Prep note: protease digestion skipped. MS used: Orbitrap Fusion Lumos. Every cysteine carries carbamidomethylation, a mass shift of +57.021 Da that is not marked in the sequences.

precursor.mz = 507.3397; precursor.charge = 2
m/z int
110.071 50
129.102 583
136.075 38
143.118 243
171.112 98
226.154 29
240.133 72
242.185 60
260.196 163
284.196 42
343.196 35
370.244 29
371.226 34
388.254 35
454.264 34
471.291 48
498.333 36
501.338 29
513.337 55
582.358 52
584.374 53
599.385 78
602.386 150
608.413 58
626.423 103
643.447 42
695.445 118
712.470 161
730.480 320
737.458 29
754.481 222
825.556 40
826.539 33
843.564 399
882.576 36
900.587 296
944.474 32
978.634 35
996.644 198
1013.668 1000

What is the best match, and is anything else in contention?
1. GLLKTLQKL, almost certain

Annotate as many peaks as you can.
- y2, 260.20
- y3, 388.25
- y4, 501.34
- y5, 602.39
- y6, 730.48
- y7, 843.56
- b2, 171.11
- b3, 284.20
- b5, 513.34
- b6, 626.42
- b7, 754.48
- b8, 882.58
- y2-H2O, 242.19
- y3-H2O, 370.24
- y3-NH3, 371.23
- y5-H2O, 584.37
- y6-H2O, 712.47
- y7-H2O, 825.56
- y7-NH3, 826.54
- b6-H2O, 608.41
- b7-NH3, 737.46
- a2, 143.12
- precursor-H2O²⁺, 498.33
- precursor, 1013.67
- int(TLQ), 343.20
- int(KTLQ), 471.29

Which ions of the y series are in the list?
y2, y3, y4, y5, y6 and y7.